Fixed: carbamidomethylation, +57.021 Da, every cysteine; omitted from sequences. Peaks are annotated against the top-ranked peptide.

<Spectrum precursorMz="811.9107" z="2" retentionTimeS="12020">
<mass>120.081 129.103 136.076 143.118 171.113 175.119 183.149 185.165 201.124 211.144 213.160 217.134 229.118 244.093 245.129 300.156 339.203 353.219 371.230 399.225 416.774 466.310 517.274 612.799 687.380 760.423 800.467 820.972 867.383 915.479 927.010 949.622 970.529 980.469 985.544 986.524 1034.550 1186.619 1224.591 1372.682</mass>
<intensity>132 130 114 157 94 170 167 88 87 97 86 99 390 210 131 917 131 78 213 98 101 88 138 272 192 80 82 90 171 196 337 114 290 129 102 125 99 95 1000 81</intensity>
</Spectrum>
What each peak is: 175.119 y1 +R; 867.383 y7; 980.469 y8 +L; 1224.591 y10 +PF; 612.799 y10 2+; 229.118 b2 +LD; 300.156 b3 +A; 399.225 b4 +V; 201.124 a2; 371.230 a4; 143.118 int AV-CO; 171.113 int AV; 217.134 int PF-CO; 245.129 int PF; 120.081 imm(F)
Peptide matches: {"LDAVPFLFEEEGTR": 0.90}
Modified residues: none
Elemental formula: C74H111N17O24
Calculated mass: 1621.7988 Da
Matched intensity: 55%
Backbone bonds with an ion: 6 of 13
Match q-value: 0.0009
Neutral mass: 1621.807 Da
Residues the ladder does not order: L1-D2, P5-F6, F8-T13
Likely interfering peptide: LRVPVIATVIGEGGSGGALGIGVADR (3+, m/z 812.13): 517.274 y5; 687.380 y7; 800.467 y8; 949.622 b9; 985.544 y11; 1186.619 y14; 1372.682 y16

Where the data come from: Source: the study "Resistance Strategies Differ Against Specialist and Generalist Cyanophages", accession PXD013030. Sample details: organism: Synechococcus; treatment: cyanophage infection. The peptides result from digestion with trypsin. Instrument: Q Exactive (fragmentation by HCD).